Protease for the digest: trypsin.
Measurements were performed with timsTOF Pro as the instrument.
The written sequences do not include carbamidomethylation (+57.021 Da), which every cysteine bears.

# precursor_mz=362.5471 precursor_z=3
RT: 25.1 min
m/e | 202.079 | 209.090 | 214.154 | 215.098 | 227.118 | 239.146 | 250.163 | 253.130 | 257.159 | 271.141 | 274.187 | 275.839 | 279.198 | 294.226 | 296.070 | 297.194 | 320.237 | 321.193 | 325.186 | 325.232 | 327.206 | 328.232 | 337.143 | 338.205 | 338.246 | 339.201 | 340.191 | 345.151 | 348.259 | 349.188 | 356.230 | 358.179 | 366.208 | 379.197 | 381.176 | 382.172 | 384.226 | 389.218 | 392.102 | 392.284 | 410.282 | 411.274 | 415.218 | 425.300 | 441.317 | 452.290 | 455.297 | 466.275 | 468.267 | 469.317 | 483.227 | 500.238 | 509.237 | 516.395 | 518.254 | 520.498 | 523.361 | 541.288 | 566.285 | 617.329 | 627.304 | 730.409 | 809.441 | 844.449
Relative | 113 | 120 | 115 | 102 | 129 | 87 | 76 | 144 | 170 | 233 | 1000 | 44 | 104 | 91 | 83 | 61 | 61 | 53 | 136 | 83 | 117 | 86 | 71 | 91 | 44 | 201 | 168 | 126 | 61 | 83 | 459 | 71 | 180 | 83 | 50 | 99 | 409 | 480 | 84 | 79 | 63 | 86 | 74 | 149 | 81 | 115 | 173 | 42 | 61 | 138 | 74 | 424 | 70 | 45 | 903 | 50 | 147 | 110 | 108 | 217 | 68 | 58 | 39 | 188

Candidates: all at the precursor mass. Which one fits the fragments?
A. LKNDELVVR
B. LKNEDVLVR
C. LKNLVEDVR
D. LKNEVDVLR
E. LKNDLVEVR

Select C (LKNLVEDVR). Ion types: b and y; matched: 4 for A, 4 for B, 8 for C, 3 for D and 4 for E.

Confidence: 0.99
Marked peaks: 274.187 y2, 518.254 y4, 389.218 y3, 356.230 b3, 500.238 y4-H2O, 617.329 y5, 339.201 b3-NH3, 844.449 y7, 455.297 internal KNLV, 257.159 y2-NH3, 469.317 b4, 327.206 internal NLV, 452.290 b4-NH3, 328.232 a3, 441.317 a4, 730.409 y6